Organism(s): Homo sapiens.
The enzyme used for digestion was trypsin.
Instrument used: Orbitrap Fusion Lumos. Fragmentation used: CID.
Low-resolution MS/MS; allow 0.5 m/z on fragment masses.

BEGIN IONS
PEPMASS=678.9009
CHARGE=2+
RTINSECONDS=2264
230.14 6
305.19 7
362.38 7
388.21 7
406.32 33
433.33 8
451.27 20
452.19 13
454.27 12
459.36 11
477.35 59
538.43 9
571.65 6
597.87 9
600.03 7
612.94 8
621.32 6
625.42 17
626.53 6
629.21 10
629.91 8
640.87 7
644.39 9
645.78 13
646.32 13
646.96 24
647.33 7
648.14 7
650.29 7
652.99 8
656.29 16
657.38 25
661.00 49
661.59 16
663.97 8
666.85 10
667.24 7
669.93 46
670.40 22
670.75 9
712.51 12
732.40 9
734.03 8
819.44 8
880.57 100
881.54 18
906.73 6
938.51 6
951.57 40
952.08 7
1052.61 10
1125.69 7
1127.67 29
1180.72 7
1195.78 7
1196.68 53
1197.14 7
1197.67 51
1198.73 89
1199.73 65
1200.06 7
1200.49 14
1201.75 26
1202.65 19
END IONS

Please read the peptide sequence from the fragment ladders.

The precursor at m/z 678.9009, charge 2+, has a neutral mass of 1355.787 Da.

Series: y; read from: C-terminus; start: water plus a proton (19.018):
y1 451.27: +432.25 = K(+304.21)
y2 538.43: +87.16 = S
y3 625.42: +86.99 = S
y4 712.51: +87.09 = S
y6 880.57: +168.06 = tentatively A + P, order unknown
y7 951.57: +71.00 = A
End of the y ladder to MH+: 405.22 = T with the terminal +304.21

Take a proton (1.007) as the start and read the b series from the N-terminus:
b1 406.32: +405.31 = T with the terminal +304.21
b2 477.35: +71.03 = A
b? 732.40: +255.05 = tentatively R + V, order unknown
b? 819.44: +87.04 = S
Remainder from the last b ion to MH+ minus water: 519.34 = tentatively K(+304.21) + S, order unknown

Putting the steps together: [TMTpro]-TA(168.06 Da)SSSK[TMTpro]. This is not a full sequence.

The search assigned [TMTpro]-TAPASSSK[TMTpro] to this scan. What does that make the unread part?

PA weighs 168.090, for the gap of 168.06.
Whole peptide: calculated 1355.791 Da, measured 1355.787.

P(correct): 0.99
Matched peaks:
  451.27 y1 +K[TMTpro]
  538.43 y2 +S
  625.42 y3 +S
  712.51 y4 +S
  880.57 y6 +PA
  951.57 y7 +A
  406.32 b1 +[TMTpro]-T
  477.35 b2 +A
  732.40 b5 +PAS
  819.44 b6 +S
  433.33 y1-H2O
  459.36 b2-H2O
  669.93 precursor-H2O(2+)
  626.53 y3+i
  881.54 y6+i